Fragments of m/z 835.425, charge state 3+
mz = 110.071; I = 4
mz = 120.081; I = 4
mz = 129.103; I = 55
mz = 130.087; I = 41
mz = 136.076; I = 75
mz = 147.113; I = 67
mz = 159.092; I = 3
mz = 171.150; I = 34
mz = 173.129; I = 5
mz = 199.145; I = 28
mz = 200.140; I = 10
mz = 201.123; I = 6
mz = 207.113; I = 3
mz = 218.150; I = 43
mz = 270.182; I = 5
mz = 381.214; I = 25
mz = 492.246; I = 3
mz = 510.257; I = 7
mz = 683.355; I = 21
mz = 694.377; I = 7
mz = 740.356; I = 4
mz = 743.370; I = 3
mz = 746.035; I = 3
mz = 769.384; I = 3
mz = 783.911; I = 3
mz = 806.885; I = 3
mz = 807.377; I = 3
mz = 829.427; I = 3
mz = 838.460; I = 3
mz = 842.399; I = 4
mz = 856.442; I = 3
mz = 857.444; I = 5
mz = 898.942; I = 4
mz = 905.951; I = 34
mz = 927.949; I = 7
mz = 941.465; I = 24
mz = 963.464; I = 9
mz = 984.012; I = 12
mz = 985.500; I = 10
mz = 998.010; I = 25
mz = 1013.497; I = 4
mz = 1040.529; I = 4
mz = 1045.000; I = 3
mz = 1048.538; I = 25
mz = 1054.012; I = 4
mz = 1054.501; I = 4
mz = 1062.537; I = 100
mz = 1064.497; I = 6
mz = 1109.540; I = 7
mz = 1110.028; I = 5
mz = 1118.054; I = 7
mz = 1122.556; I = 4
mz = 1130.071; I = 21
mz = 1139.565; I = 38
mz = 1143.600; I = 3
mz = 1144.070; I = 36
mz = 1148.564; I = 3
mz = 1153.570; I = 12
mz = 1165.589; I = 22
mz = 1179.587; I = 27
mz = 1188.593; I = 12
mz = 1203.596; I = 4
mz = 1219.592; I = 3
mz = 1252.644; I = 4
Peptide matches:
1. VVAPWREWDITGREDAIEYAK (prob. 99%)
Mods: none
Molecular formula: C114H170N30O34
Theoretical neutral mass: 2503.2496 Da
Cleavages seen: 12 of 20
Order not shown by the fragments: P4-E7, W8-D9, T11-R13, E14-D15
Marked peaks: y1 +K at 147.113, y2 +A at 218.150, y3 +Y at 381.214, y4 +E at 510.257, y6 +AI at 694.377, y12++ at 683.355, y18++ at 1118.054, y19++ +A at 1153.570, y19+++ at 769.384, b2 +VV at 199.145, b3 +A at 270.182, b7 at 838.460, b9 +WD at 1139.565, b10 +I at 1252.644, b13++ +TGR at 783.911, b15++ +ED at 905.951, b16++ +A at 941.465, b17++ +I at 998.010, b18++ +E at 1062.537, b19++ +Y at 1144.070, b20++ +A at 1179.587, y1-H2O at 129.103, y1-NH3 at 130.087, y2-H2O at 200.140, y2-NH3 at 201.123, y4-H2O at 492.246, y18-NH3++ at 1109.540, b18-NH3++ at 1054.012, a2 at 171.150, precursor-H2O+++ at 829.427, imm(Y) at 136.076, imm(W) at 159.092

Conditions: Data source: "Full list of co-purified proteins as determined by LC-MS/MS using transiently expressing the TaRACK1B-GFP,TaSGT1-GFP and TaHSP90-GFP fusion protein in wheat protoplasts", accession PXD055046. The sample was sourced from Triticum aestivum. Experimental condition: material: protoplasts; genotype: transient expression of TaSGT1-GFP; treatment: bait TaSGT1-GFP; time: 16 h after transfection; extract: immunoprecipitation eluate. Enzymatic digestion was performed using trypsin. Precursors were fragmented using HCD.